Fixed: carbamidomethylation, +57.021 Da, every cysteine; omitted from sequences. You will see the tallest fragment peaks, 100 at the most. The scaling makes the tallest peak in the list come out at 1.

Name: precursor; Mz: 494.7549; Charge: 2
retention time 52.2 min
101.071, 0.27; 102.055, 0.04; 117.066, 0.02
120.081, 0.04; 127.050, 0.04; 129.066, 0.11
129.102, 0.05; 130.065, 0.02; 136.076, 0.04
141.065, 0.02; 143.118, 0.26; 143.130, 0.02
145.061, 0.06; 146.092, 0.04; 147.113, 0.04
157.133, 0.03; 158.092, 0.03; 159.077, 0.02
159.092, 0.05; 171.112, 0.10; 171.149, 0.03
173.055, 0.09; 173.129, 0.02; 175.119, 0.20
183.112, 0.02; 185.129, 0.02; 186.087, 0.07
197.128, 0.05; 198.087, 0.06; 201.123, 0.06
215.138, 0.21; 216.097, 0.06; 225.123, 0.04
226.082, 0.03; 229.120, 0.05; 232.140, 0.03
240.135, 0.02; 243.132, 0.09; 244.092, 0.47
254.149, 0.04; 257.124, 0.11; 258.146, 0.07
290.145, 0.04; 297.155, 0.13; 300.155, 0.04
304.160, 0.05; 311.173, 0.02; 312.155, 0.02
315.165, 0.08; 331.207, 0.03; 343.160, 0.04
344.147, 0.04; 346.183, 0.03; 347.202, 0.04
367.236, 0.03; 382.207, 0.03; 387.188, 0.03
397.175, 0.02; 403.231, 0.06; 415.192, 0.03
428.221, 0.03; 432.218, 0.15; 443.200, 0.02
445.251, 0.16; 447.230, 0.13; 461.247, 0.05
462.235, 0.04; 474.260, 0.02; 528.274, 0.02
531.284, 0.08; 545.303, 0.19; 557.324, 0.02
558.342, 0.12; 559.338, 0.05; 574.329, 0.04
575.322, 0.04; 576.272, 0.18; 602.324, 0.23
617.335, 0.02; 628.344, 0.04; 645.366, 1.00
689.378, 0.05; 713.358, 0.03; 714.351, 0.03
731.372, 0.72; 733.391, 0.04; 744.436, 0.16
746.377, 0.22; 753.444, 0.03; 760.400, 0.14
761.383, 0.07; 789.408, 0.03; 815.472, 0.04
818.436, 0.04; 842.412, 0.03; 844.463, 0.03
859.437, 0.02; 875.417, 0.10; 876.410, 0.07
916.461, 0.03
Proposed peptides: {"IDDALNATR": "confident, 99%"}
PTMs: none
Precursor error: -3.3 ppm
Intensity explained: 22%
Bond coverage: 8 of 8
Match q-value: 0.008
Neutral mass: 987.495 Da
Order taken from the database: none
Fragment assignments:
  175.119 y1+
  347.202 y3+
  461.247 y4+
  574.329 y5+
  645.366 y6+
  760.400 y7+
  875.417 y8+
  229.120 b2+
  344.147 b3+
  528.274 b5+
  713.358 b7+
  158.092 y1-NH3+
  628.344 y6-NH3+
  397.175 b4-H2O+
  201.123 a2+
  300.155 int(DAL)
Apparently also in the isolation window: SGIEAQLDR, 2+, precursor 494.76. Ions: b2+ 145.061, b3+ 258.146, y2+ 290.145, b4+ 387.188, y3+ 403.231, y5+ 602.324, y6+ 731.372

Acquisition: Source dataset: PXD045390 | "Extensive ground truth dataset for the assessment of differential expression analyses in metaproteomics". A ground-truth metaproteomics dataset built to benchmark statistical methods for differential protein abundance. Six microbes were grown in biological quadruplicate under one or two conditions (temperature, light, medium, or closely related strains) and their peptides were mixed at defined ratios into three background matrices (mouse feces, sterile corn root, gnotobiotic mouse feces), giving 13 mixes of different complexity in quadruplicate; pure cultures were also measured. Proteolysis: trypsin. The fragmentation method was HCD, and the measurements were made on Orbitrap Exploris 480.